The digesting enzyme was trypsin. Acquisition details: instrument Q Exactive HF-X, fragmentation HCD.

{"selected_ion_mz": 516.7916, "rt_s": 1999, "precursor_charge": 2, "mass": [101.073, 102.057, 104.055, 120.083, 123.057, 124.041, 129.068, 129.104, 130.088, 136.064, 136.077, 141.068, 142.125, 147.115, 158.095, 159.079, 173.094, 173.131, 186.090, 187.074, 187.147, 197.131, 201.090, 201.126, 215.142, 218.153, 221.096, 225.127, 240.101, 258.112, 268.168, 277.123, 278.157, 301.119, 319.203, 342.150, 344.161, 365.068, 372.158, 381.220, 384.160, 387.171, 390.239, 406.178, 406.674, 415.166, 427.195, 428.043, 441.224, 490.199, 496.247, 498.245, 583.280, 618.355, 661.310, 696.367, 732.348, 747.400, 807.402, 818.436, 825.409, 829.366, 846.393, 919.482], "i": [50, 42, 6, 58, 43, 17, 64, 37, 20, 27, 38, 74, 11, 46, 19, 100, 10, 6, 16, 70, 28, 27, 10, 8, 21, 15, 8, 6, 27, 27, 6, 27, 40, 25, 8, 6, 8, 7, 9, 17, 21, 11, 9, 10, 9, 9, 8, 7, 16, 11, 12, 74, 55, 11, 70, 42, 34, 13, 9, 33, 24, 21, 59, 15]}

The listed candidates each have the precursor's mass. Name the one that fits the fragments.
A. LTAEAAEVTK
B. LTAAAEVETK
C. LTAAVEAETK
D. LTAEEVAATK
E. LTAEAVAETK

Candidate D: LTAEEVAATK.

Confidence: 98%
Explained peaks: 147.115 y1, 696.367 b7-H2O, 102.057 imm. E, 129.104 y1-H2O, 818.436 y8, 187.147 a2, 197.131 b2-H2O, 215.142 b2, 130.088 y1-NH3, 919.482 y9, 747.400 y7, 618.355 y6, 390.239 y4, 319.203 y3, 268.168 b3-H2O
Probable co-eluting peptide: GENAYGYMK, 2+, precursor 516.73. Ions: 187.074 b2, 278.157 y2, 301.119 b3, 372.158 b4, 441.224 y3, 498.245 y4, 661.310 y5, 732.348 y6, 846.393 y7